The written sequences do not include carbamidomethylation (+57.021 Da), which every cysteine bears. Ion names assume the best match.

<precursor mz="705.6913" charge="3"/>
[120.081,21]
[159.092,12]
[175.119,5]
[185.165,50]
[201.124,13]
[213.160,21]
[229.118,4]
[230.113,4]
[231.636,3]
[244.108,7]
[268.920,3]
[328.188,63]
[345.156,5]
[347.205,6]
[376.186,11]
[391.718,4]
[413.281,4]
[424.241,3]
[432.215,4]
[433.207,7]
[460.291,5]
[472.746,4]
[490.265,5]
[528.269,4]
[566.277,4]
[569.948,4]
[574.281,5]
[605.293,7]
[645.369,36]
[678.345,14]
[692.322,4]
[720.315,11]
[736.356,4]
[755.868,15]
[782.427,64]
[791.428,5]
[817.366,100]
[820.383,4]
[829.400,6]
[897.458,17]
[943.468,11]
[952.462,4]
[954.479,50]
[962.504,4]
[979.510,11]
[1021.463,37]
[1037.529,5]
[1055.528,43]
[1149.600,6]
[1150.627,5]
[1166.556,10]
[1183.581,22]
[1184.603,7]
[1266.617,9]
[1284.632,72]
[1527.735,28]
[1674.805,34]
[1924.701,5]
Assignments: y1 +R 175.119, y3 +TA 347.205, y4 +I 460.291, y7 +HGQ 782.427, y7 2+ 391.718, y8 +N(deam) 897.458, y9 +G 954.479, y10 +T 1055.528, y10 2+ 528.269, y11 +Q 1183.581, y12 +T 1284.632, y15 +FGW 1674.805, b2 +LV 213.160, b3 +D 328.188, b6 +LFG 645.369, b14 1527.735, y10-H2O 1037.529, y11-NH3 1166.556, y12-H2O 1266.617, y14-NH3 2+ 755.868, y15-NH3 2+ 829.400, a2 185.165, internal DL-CO 201.124, internal DL 229.118, internal TQ 230.113, internal GW 244.108, internal GWT 345.156, internal DLF 376.186, internal DLFG 433.207, Imm-F 120.081, Imm-W 159.092
Candidate: LVDLFGWTQTGN(deam)HGQITAR (near certain, 99%)
Modified residues: deamidation on N12
Elemental formula: C94H143N27O29
Precursor mass error: -1.1 ppm
Matched intensity: 70%
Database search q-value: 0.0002
Residues the ladder does not order: L1-V2, F5-G6, H13-G14, T17-A18

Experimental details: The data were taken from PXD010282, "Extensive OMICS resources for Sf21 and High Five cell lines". Organisms in this study: Spodoptera frugiperda and Trichoplusia ni. Sample details: strain: High Five; material: cells; extract: tryptic peptides, high pH reversed-phase prefractionated; method: MaxQuant Andromeda peak list, HCD FTMS. Digest: trypsin. The peak lists were processed by MaxQuant, which moves fragments of known charge to their 1+ m/z.